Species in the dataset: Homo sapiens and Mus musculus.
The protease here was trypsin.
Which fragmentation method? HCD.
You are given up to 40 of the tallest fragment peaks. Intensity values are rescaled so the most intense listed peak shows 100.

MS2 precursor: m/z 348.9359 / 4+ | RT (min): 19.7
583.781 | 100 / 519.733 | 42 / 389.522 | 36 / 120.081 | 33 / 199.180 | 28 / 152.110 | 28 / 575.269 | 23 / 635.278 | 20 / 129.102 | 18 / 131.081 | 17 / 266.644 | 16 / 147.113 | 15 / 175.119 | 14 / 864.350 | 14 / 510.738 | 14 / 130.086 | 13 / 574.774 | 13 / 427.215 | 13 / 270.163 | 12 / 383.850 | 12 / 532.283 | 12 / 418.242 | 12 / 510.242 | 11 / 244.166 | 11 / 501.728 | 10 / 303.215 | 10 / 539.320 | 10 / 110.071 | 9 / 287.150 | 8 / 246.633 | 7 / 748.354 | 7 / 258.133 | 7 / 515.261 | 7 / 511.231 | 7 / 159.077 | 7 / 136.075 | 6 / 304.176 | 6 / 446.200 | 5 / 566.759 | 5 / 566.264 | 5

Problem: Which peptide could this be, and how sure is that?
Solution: LIFRESDNDRK
Conf.: 0.99
Close rivals: -

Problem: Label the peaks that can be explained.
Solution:
120.081 imm(F)
129.102 y1-H2O
130.086 y1-NH3
147.113 y1
152.110 y2(2+)
199.180 a2
258.133 y4-NH3(2+)
266.644 y4(2+)
303.215 y2
304.176 internal FR
389.522 y9(3+)
418.242 y3
427.215 y10(3+)
501.728 y8-NH3(2+)
510.242 y8(2+)
515.261 y4-NH3
532.283 y4
574.774 y9-H2O(2+)
575.269 y9-NH3(2+)
583.781 y9(2+)

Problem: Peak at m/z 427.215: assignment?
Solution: m/z 427.215 represents y10(3+), namely the last 10 residues (IFRESDNDRK), charge 3+.

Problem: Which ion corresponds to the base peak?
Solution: m/z: 583.781 | Ion: y9(2+) | Description: the last 9 residues (FRESDNDRK), charge 2+

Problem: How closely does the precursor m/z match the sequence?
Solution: The calculated value is m/z 348.9362, and the resulting error is -0.9 ppm.

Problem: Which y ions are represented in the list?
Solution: y1, y2, y3, y4, y8, y9 and y10.